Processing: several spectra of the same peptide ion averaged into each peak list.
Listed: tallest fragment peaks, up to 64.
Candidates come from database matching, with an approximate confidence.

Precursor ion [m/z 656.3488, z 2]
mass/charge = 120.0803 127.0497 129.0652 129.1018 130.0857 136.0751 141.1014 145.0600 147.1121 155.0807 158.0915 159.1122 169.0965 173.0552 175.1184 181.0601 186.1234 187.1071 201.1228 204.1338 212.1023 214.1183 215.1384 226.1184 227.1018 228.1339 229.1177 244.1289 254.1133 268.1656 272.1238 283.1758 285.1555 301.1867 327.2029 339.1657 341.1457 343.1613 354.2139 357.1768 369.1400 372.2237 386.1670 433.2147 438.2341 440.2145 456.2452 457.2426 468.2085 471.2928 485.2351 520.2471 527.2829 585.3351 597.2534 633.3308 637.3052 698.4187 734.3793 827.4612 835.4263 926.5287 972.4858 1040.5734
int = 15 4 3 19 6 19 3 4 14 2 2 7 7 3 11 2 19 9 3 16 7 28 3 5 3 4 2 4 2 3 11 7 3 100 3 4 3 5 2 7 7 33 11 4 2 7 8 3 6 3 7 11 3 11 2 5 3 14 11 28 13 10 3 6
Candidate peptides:
1. GDVNVEINVAPGK | 99%
Modified residues: none
Calculated mass: 1310.6830 Da
Protein: Keratin, type I cytoskeletal 9 (KRT9, P35527)
What each peak is: 129.1018 y1-H2O | 130.0857 y1-NH3 | 141.1014 int AP-CO | 145.0600 a2 | 147.1121 y1 | 155.0807 int PG | 169.0965 int AP | 173.0552 b2 | 186.1234 y2-H2O | 187.1071 y2-NH3 | 201.1228 int VE-CO | 204.1338 y2 | 214.1183 int VN | 226.1184 int APG | 228.1339 int IN | 229.1177 int VE | 244.1289 a3 | 254.1133 b3-H2O | 268.1656 int VAP | 272.1238 b3 | 283.1758 y3-H2O | 285.1555 int NVA | 301.1867 y3 | 327.2029 int INV | 339.1657 int EIN-H2O | 343.1613 int NVE | 354.2139 y4-H2O | 357.1768 int EIN | 369.1400 b4-NH3 | 372.2237 y4 | 386.1670 b4 | 456.2452 int NVEI | 457.2426 a5 | 468.2085 b5-NH3 | 471.2928 y5 | 485.2351 b5 | 585.3351 y6 | 597.2534 b6-NH3 | 698.4187 y7 | 827.4612 y8 | 926.5287 y9 | 1040.5734 y10

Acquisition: The sample originates from Homo sapiens. MS2 fragmentation method: HCD.